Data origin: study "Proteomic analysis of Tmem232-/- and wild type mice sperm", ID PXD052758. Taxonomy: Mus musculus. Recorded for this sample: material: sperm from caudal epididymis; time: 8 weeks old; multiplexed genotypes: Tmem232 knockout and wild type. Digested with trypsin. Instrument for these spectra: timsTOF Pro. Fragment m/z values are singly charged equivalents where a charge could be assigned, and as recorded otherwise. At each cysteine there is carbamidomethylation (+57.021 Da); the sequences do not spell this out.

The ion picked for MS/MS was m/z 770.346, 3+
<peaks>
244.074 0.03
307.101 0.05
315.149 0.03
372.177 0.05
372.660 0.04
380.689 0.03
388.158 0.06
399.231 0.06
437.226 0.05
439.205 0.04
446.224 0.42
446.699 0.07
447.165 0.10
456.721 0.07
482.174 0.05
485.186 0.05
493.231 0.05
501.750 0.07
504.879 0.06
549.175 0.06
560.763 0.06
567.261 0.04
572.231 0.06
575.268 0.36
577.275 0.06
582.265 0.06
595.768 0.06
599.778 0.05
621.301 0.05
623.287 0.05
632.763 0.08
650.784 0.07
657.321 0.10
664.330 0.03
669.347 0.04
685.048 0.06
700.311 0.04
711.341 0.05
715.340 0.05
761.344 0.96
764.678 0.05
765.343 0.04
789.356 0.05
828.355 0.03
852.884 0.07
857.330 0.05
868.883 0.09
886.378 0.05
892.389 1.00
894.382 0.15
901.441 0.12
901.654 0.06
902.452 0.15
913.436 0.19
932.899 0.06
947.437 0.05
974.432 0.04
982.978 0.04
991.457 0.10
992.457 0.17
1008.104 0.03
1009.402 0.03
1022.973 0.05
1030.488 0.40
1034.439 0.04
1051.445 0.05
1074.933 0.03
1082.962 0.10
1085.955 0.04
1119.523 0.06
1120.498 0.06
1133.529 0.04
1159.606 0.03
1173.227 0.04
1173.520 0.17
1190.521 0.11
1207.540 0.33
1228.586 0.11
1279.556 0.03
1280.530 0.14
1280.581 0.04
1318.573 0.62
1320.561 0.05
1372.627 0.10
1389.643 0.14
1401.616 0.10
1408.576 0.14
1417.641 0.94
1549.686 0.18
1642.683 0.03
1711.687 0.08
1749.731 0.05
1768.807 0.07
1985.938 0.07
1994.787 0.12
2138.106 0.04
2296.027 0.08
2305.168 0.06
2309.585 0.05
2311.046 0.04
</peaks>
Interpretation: LEREEIMECQVMWEPDSK (confidence 99%)
Modified residues: only the fixed ones
Theoretical neutral mass: 2308.0174 Da
Explained intensity: 53%
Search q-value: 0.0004
Taxon: Mus musculus
Measured neutral mass: 2308.016 Da
Order taken from the database: L1-R3, I6-M7, P15-K18
Fragment annotation:
m/z 372.177: y6-H2O(2+)
m/z 372.660: y6-NH3(2+)
m/z 399.231: b3
m/z 446.224: y4
m/z 446.699: y7(2+)
m/z 575.268: y5
m/z 595.768: b9(2+)
m/z 650.784: b10-H2O(2+)
m/z 657.321: b5
m/z 700.311: b11-H2O(2+)
m/z 761.344: y6
m/z 764.678: precursor-NH3(3+)
m/z 892.389: y7
m/z 901.441: b7
m/z 974.432: y8-NH3
m/z 991.457: y8
m/z 1030.488: b8
m/z 1119.523: y9
m/z 1190.521: b9
m/z 1279.556: y10
m/z 1318.573: b10
m/z 1389.643: a11
m/z 1408.576: y11
m/z 1417.641: b11